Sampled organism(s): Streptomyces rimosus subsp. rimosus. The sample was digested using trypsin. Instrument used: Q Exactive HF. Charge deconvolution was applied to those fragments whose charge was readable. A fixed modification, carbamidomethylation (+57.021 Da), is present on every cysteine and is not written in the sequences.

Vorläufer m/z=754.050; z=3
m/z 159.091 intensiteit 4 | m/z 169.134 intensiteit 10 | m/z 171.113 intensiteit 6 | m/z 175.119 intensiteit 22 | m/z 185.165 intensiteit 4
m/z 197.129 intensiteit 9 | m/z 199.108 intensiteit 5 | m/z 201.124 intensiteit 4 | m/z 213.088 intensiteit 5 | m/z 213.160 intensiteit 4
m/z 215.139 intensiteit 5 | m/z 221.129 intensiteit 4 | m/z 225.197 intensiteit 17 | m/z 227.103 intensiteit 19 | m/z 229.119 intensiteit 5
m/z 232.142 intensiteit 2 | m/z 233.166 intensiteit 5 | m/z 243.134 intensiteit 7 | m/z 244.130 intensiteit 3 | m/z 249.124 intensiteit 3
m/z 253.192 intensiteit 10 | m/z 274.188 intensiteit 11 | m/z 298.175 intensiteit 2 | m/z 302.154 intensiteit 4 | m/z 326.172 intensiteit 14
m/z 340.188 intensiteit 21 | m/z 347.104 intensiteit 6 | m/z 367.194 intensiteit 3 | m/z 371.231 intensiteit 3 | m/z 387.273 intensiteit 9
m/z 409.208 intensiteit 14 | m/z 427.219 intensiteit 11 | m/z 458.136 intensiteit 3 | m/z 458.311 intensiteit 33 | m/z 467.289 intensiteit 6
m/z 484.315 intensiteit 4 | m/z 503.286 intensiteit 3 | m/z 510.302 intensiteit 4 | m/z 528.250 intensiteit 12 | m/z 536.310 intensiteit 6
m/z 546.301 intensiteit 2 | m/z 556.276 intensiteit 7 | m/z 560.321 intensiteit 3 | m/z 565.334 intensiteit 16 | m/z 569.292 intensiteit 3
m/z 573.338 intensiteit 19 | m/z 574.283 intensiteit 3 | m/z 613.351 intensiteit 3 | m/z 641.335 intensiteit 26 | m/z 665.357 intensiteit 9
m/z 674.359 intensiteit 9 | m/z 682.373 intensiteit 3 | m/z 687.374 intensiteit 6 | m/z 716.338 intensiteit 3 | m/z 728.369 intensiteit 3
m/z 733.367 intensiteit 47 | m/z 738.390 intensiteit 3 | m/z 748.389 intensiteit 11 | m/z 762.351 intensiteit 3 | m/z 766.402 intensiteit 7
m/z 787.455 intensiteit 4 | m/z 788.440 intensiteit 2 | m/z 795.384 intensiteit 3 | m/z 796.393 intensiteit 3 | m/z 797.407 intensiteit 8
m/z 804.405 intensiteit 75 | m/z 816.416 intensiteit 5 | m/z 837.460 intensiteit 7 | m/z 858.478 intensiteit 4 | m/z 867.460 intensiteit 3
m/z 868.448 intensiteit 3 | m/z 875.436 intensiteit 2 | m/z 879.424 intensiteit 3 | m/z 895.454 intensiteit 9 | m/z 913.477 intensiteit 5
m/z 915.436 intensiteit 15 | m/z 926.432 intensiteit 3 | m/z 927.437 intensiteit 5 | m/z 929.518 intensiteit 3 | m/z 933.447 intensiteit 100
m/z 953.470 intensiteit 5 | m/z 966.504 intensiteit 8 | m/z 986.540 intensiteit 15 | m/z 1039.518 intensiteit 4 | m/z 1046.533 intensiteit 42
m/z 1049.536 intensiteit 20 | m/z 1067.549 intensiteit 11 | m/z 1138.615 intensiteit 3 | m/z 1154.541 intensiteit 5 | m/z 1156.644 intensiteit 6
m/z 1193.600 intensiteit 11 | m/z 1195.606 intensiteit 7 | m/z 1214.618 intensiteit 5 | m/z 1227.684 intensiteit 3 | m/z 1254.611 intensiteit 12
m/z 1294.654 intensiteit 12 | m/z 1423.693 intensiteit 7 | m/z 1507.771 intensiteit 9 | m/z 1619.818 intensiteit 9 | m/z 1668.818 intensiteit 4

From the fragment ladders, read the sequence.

The precursor ion (m/z 754.050, charge 3+) has a neutral mass of 2259.128 Da.

Start at 19.018 (water plus a proton) and follow the y series from the C-terminus:
y1 175.119: +156.101 = R
y2 274.188: +99.069 = V
y3 387.273: +113.085 = L/I
y4 458.311: +71.038 = A
y5 573.338: +115.027 = D
y6 733.367: +160.029 = C(+57.02)
y7 804.405: +71.038 = A
y8 933.447: +129.042 = E
y9 1046.533: +113.086 = L/I
y10 1193.600: +147.067 = F
y11 1294.654: +101.054 = T
y12 1423.693: +129.039 = E
y14 1619.818: +196.125 = a mass that would fit P + V
From: last y ion; to: whole peptide (MH+); difference: 640.32 = a gap, not read here

b ions in order from the N-terminus, measured from a proton (1.007):
b2 171.113: +170.106 = a mass that would fit A + V, or G + L/I
b3 302.154: +131.041 = M
b5 528.250: +226.096 = a mass that would fit E + P
b6 641.335: +113.085 = L/I
b7 738.390: +97.055 = P
b8 837.460: +99.070 = V
b9 966.504: +129.044 = E
b10 1067.549: +101.045 = T
b11 1214.618: +147.069 = F

Combined: <gap 170.106>M<gap 226.096>LPVETFLEACDALVR. These steps give only the mass of each gap. Any L could be I.

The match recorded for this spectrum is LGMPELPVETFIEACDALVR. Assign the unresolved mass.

The gap of 170.106 is LG, calculated 170.106.
The gap of 226.096 is PE, calculated 226.095.
The whole peptide comes to 2259.128 Da, against 2259.128 measured.

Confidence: very high
What each peak is:
169.134: internal-PV-CO
171.113: b2
175.119: y1
185.165: internal-LV-CO
197.129: internal-PV
199.108: internal-PE-CO
201.124: internal-VE-CO
213.160: internal-LV
215.139: internal-EL-CO
221.129: internal-TF-CO
227.103: internal-PE
229.119: internal-VE
243.134: internal-EL
249.124: internal-TF
274.188: y2
302.154: b3
326.172: internal-PVE
340.188: internal-PEL
347.104: internal-ACD
387.273: y3
427.219: internal-PVET
458.311: y4
528.250: b5
536.310: internal-PELPV
573.338: y5
641.335: b6
665.357: internal-PELPVE
687.374: internal-PVETFI
716.338: y6-NH3
733.367: y6
738.390: b7
804.405: y7
837.460: b8
915.436: y8-H2O
933.447: y8
966.504: b9
1046.533: y9
1049.536: b10-H2O
1067.549: b10
1193.600: y10
1214.618: b11
1294.654: y11
1423.693: y12
1619.818: y14